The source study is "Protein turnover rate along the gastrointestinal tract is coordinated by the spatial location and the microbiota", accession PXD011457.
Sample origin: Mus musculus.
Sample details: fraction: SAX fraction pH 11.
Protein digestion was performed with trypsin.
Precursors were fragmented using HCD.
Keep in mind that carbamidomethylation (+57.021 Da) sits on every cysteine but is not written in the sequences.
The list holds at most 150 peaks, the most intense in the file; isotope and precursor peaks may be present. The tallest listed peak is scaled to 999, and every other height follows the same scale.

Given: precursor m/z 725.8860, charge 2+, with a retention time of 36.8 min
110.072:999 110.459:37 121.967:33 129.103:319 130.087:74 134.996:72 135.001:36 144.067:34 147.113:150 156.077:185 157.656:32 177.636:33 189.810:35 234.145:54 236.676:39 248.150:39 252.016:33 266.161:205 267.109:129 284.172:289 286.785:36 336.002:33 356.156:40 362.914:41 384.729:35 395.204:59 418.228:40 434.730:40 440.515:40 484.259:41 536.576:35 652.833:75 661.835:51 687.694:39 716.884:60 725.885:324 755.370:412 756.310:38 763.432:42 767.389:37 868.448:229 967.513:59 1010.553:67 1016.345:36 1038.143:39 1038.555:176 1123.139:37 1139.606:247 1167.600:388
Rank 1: EGRLSPDIVAEHK - 98%
Chemical formula: C62H103N19O21
Calculated monoisotopic mass: 1449.7576 Da
Cleavages seen: 6 of 12
Source protein: NAD(P)H dehydrogenase [quinone] 1 (Nqo1, Q64669)
Taxon: Mus musculus
Labelled peaks:
m/z 147.113: y1
m/z 284.172: y2
m/z 755.370: b7
m/z 868.448: b8
m/z 434.730: b8²⁺
m/z 967.513: b9
m/z 1038.555: b10
m/z 1167.600: b11
m/z 652.833: b12²⁺
m/z 129.103: y1-H2O
m/z 130.087: y1-NH3
m/z 266.161: y2-H2O
m/z 395.204: y3-H2O
m/z 1139.606: a11
m/z 716.884: parent-H2O²⁺
m/z 725.885: parent²⁺
m/z 267.109: internal EH
m/z 110.072: imm(H)